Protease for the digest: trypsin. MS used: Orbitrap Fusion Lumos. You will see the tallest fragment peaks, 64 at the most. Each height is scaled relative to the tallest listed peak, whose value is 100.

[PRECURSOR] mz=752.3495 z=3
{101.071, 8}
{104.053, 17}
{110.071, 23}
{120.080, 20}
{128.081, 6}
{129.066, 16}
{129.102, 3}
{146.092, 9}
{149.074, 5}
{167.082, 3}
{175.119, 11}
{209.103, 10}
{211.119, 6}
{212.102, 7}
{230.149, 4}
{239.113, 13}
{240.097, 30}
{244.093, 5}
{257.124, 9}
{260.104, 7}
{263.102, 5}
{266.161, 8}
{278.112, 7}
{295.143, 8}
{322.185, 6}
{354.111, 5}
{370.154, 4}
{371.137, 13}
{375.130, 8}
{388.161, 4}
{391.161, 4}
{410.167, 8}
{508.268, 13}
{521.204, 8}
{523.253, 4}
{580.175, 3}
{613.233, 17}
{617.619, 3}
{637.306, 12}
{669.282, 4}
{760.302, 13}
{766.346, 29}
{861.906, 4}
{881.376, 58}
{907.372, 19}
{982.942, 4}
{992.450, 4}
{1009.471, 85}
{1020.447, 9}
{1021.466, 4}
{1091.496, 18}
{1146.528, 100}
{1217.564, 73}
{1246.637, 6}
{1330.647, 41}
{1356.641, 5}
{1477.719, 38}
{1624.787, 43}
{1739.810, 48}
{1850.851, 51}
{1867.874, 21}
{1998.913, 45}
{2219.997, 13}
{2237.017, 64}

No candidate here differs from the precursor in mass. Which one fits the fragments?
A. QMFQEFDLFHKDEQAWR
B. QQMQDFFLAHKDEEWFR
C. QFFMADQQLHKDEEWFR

Final answer: B, QQMQDFFLAHKDEEWFR.

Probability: 0.99
Assignments: 1146.528 [y8], 1009.471 [y7], 1217.564 [y9], 881.376 [y6], 1850.851 [y14-NH3], 1739.810 [y13], 1998.913 [y15], 1624.787 [y12], 1330.647 [y10], 1477.719 [y11], 240.097 [b2-NH3], 766.346 [y5], 110.071 [immonium H], 1867.874 [y14], 120.080 [immonium F], 907.372 [b7-H2O], 1091.496 [b9-H2O], 613.233 [b5-H2O], 104.053 [immonium M], 239.113 [b2-H2O], 371.137 [b3-NH3], 760.302 [b6-H2O], 508.268 [y3], 637.306 [y4], 175.119 [y1], 209.103 [int AH], 257.124 [b2], 1020.447 [b8-H2O], 101.071 [a1], 410.167 [int DFF], 295.143 [int FF], 266.161 [int HK], 375.130 [int MQD], 260.104 [int QM], 322.185 [y2], 244.093 [int QD], 1356.641 [b11-H2O], 263.102 [int DF], 388.161 [b3], 391.161 [int QDF], 992.450 [y7-NH3], 370.154 [b3-H2O], 523.253 [int DFFL], 861.906 [y13-NH3(2+)]